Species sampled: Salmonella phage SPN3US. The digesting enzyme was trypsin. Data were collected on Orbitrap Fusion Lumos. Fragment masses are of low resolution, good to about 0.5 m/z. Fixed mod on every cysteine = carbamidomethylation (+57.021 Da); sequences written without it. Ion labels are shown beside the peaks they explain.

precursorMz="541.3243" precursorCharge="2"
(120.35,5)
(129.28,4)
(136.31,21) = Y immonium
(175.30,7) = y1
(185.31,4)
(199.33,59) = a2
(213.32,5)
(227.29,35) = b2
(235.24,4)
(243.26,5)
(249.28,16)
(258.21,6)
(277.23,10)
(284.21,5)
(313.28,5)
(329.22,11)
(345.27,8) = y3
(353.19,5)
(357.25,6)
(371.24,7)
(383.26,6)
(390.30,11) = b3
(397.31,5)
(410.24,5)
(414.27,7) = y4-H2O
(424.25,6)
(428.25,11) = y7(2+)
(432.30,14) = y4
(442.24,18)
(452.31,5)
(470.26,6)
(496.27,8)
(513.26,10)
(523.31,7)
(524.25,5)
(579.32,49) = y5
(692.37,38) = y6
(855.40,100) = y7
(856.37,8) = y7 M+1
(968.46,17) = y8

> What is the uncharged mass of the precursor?
Subtract 1.00728 from the m/z and multiply the result by 2: 1080.634 Da.

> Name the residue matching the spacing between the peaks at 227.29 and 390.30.
The gap is 163.01, which matches tyrosine (Y), residue mass 163.06.

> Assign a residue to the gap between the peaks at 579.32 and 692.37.
The match is leucine or isoleucine (L/I): gap 113.05, residue mass 113.08.

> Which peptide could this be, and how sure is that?
ILYLFSGLR (99%)

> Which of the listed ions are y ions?
y1, y3, y4, y5, y6, y7 and y8.

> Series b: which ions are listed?
b2 and b3.

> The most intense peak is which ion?
The signal at m/z 855.40 corresponds to y7, namely the last 7 residues (YLFSGLR), charge 1+.

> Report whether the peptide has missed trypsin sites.
None.